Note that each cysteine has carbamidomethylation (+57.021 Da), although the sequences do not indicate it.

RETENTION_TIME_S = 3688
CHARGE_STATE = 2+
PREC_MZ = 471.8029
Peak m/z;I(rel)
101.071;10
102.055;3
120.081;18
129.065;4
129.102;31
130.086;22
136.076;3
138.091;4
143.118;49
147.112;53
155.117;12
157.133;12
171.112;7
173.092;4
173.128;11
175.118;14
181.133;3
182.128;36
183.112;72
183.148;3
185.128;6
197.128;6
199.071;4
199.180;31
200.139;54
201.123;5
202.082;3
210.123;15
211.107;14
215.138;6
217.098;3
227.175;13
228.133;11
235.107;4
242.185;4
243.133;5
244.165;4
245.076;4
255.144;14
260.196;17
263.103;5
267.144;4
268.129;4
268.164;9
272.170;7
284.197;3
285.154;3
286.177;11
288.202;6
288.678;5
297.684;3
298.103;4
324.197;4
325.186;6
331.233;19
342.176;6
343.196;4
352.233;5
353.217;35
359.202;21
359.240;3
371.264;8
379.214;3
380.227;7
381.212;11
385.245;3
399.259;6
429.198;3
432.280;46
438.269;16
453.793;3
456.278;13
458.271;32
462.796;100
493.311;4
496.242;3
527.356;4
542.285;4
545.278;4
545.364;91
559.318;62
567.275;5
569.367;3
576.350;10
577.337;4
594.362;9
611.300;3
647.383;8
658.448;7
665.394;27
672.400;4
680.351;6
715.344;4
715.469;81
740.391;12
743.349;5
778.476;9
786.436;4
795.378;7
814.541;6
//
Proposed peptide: QVGIITAIK - 0.99
Modified residues: none; Elemental formula: C43H79N11O12; Calculated mass: 941.5910 Da; Bond coverage: 8 of 8; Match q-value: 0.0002; Observed mass: 941.591 Da; Order not shown by the fragments: none
Fragment annotation:
ion	m/z
a1	101.07
y1-H2O	129.10
y1-NH3	130.09
int(GI-CO)	143.12
y1	147.11
int(AI-CO)	157.13
int(GI)	171.11
int(TA)	173.09
int(AI)	185.13
int(IT-H2O)	197.13
a2	200.14
b2-H2O	210.12
b2-NH3	211.11
int(IT)	215.14
b2	228.13
y2-H2O	242.19
y2	260.20
b3-H2O	267.14
b3-NH3	268.13
int(ITA-H2O)	268.16
int(GII)	284.20
b3	285.15
int(ITA)	286.18
y3	331.23
b4-H2O	380.23
b4-NH3	381.21
int(GIIT)	385.25
y8-NH3++	399.26
y4	432.28
precursor-H2O++	462.80
b5-H2O	493.31
y5-H2O	527.36
y5	545.36
b6-H2O	594.36
y6	658.45
b7-H2O	665.39
y7	715.47
b8-H2O	778.48
y8	814.54
Probable co-eluting peptide: LIEDASNITVSPR [z=3] - y1 175.12, b2 227.18, y2 272.17, y3 359.20, y4 458.27, y5 559.32, y6 672.40, b7 743.35

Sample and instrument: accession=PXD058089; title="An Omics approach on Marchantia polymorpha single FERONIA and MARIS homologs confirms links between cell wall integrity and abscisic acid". The sample was sourced from Marchantia polymorpha. The sample: run type: fraction series; material: thallus with rhizoids; pooled conditions: Tak-1, Tak-2, Mpfer-1, Mpmri-1; extract: strong cation exchange fractionation; fraction: SCX fraction 5. The digest was prepared with trypsin. The mass spectrometer used was Q Exactive Plus, with HCD as the fragmentation method.